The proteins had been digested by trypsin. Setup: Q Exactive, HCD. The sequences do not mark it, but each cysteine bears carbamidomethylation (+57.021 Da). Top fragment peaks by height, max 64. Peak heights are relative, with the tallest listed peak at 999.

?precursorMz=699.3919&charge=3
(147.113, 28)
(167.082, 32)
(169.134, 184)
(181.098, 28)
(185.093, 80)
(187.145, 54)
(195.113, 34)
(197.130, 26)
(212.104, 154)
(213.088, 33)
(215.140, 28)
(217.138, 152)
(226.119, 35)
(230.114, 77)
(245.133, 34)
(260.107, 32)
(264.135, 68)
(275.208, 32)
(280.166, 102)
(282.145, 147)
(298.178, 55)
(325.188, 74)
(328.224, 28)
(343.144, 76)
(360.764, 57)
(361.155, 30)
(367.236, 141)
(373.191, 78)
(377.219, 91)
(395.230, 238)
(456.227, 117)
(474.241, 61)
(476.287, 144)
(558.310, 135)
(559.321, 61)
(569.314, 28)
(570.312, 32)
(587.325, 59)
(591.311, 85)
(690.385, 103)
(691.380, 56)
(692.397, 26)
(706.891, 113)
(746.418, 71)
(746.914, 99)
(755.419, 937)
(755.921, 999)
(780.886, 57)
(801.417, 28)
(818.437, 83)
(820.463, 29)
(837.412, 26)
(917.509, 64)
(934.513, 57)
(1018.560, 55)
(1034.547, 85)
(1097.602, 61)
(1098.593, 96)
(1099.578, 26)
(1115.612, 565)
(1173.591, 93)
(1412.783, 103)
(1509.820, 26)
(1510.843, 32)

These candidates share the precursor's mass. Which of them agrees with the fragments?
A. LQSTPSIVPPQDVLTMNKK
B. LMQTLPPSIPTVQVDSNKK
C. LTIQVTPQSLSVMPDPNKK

Option B. Series b and y, matched ions: 3 for A, 18 for B and 4 for C.

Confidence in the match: very high
Fragment ions:
147.113 y1 +K
275.208 y2 +K
476.287 y4 +SN
591.311 y5 +D
690.385 y6 +V
818.437 y7 +Q
917.509 y8 +V
1018.560 y9 +T
1115.612 y10 +P
558.310 y10++
1412.783 y13 +PSI
706.891 y13++
1509.820 y14 +P
755.419 y14++
245.133 b2 +LM
373.191 b3 +Q
474.241 b4 +T
587.325 b5 +L
801.417 y7-NH3
1097.602 y10-H2O
1098.593 y10-NH3
746.418 y14-H2O++
746.914 y14-NH3++
456.227 b4-H2O
569.314 b5-H2O
217.138 a2
167.082 int. PS-H2O
185.093 int. PS
187.145 int. TL-CO
195.113 int. PP
197.130 int. TL-H2O
212.104 int. QT-H2O
215.140 int. TL
230.114 int. QT
260.107 int. MQ
264.135 int. PPS-H2O
280.166 int. PSI-H2O
282.145 int. PPS
298.178 int. PSI
343.144 int. MQT-H2O
361.155 int. MQT
395.230 int. LPPS
755.921 y14++ isotope